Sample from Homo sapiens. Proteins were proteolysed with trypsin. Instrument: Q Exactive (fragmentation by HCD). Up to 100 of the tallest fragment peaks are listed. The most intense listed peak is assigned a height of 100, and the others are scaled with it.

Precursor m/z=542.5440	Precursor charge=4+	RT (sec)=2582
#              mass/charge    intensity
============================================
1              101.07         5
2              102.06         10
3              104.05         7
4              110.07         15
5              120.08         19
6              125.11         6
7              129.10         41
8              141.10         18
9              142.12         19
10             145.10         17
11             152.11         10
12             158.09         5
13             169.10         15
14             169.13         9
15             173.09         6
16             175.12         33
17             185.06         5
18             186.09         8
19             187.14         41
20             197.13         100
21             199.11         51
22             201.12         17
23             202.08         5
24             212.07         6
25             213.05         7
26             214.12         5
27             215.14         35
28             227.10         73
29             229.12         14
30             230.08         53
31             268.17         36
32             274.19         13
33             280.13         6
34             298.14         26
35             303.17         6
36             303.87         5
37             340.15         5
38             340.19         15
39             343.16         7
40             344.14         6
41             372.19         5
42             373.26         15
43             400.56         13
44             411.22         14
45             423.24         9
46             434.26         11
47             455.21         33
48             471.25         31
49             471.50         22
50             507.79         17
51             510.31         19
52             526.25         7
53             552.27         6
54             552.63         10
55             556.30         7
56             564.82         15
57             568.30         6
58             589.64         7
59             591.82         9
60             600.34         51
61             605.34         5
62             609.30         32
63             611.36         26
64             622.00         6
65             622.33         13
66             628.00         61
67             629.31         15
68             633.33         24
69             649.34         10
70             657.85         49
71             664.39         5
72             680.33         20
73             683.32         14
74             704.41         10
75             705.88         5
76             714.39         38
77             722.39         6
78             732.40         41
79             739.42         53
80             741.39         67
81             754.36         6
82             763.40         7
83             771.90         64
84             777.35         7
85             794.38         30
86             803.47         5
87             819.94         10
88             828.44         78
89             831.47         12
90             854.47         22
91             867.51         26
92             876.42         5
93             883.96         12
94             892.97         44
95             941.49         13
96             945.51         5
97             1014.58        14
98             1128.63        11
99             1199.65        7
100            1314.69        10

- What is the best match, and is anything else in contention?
  LTAPELDIDANFKQTHVVR
Estimated confidence: 99%

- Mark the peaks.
  101.07 is immonium Q; 102.06 is immonium E; 110.07 is immonium H; 120.08 is immonium F; 141.10 is int AP-CO; 145.10 is int TA-CO; 158.09 is y1-NH3; 169.10 is int AP; 173.09 is int TA; 175.12 is y1; 186.09 is int AN; 187.14 is a2; 197.13 is b2-H2O; 199.11 is int PE-CO; 201.12 is int LD-CO; 215.14 is b2; 227.10 is int PE; 229.12 is int LD; 268.17 is b3-H2O; 274.19 is y2; 280.13 is int APE-H2O; 298.14 is int APE; 340.19 is int PEL; 344.14 is int DID; 373.26 is y3; 400.56 is y10(3+); 411.22 is int APEL; 434.26 is y7(2+); 455.21 is int PELD; 471.25 is y16(4+); 471.50 is y16(4+) 13C; 507.79 is y8(2+); 510.31 is y4; 552.63 is y14(3+); 556.30 is y9-NH3(2+); 564.82 is y9(2+); 568.30 is int PELDI; 591.82 is y10-NH3(2+); 600.34 is y10(2+); 611.36 is y5; 628.00 is y16(3+); 649.34 is y11-NH3(2+); 657.85 is y11(2+); 683.32 is int PELDID; 714.39 is y12(2+); 722.39 is y6-NH3; 739.42 is y6; 763.40 is y13-NH3(2+); 771.90 is y13(2+); 819.94 is y14-NH3(2+); 828.44 is y14(2+); 867.51 is y7; 883.96 is y15-H2O(2+); 892.97 is y15(2+); 941.49 is y16(2+); 1014.58 is y8; 1128.63 is y9; 1199.65 is y10; 1314.69 is y11
Probable second peptide in the scan: FRDTIVVNAGETFR, charge 3, m/z 542.29; its peaks: 423.24 is y3; 552.27 is y4; 609.30 is y5; 633.33 is b5; 680.33 is y6; 732.40 is b6; 794.38 is y7; 831.47 is b7; 945.51 is b8